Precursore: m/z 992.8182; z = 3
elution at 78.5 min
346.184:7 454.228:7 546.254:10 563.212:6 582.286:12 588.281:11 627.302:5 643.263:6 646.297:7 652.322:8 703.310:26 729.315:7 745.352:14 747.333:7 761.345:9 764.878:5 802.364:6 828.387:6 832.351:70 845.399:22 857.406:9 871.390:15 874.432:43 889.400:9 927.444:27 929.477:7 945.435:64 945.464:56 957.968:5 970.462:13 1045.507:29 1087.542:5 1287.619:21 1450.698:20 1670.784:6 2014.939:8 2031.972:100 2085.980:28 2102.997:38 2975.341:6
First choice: VVTMDTNLAPLDQQYGSVVLEDNQGNR
Reliability: probable, 90%
Elemental formula: C125H202N36O46S
Bonds covered: 11 of 26
From protein: LOW QUALITY PROTEIN: alpha-2-macroglobulin-like (LOC113115112, A0A6P6QY62)
Position in protein: 153-179
Neutral mass: 2975.433 Da
Order not shown by the fragments: V1-D5, T6-N7, P10-Q14, G16-V19, N23-Q24, G25-R27
Matched peaks: y3 346.184; internal PLDQ 454.228; b5 546.254; internal PLDQQ 582.286; y5 588.281; y6 703.310; internal PLDQQY 745.352; b7 761.345; y7 832.351; y15-NH3^2+ 845.399; b8-NH3 857.406; b8 874.432; b9-H2O 927.444; y8 945.435; b9 945.464; y12 1287.619; y13 1450.698; y18-NH3 2014.939; b19 2031.972; y19-NH3 2085.980; y19 2102.997

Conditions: Protease for the digest: trypsin. Mass spectrometer used: timsTOF Pro.